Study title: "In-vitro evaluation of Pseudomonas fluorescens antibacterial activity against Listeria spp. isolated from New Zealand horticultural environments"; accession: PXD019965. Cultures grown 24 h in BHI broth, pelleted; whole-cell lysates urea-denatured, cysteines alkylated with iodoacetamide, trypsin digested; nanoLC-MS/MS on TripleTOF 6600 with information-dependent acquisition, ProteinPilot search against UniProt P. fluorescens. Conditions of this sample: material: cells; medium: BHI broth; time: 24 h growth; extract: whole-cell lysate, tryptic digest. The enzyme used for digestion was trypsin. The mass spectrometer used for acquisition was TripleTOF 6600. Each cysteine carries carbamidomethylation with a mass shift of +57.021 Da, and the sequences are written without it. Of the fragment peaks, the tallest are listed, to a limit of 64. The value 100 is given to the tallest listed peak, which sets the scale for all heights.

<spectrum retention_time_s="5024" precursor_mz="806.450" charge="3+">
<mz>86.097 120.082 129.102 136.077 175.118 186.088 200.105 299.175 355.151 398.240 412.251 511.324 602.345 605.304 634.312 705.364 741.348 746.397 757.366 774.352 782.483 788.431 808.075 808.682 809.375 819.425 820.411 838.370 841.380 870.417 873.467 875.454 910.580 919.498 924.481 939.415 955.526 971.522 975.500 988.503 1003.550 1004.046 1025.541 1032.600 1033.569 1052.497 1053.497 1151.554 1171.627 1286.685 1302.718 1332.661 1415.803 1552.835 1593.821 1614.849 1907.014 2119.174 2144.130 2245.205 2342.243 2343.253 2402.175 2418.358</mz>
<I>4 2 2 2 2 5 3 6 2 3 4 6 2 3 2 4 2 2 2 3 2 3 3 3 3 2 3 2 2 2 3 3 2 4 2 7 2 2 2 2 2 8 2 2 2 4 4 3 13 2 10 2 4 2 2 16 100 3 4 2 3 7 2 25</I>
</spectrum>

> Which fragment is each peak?
y1 +R 175.12, y5 705.36, y7 +TL 919.50, y8 +I 1032.60, y11 +GNV 1302.72, y12 +L 1415.80, y13 +H 1552.84, y16 +PQE 1907.01, y17^2 +V 1003.55, y18 +L 2119.17, b2 +AN 186.09, b3 +I 299.18, b4 +L 412.25, b5 +V 511.32, b12 1286.69, internal PQEHL 605.30, L/I immonium 86.10

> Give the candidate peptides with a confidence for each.
ANILVPQEHLGNVITLCIEKR (prob. 99%)

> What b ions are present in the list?
b2, b3, b4, b5 and b12.

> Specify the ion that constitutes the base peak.
What appears at m/z 1907.014 is y16, namely the last 16 residues (PQEHLGNVITLCIEKR), charge 1+.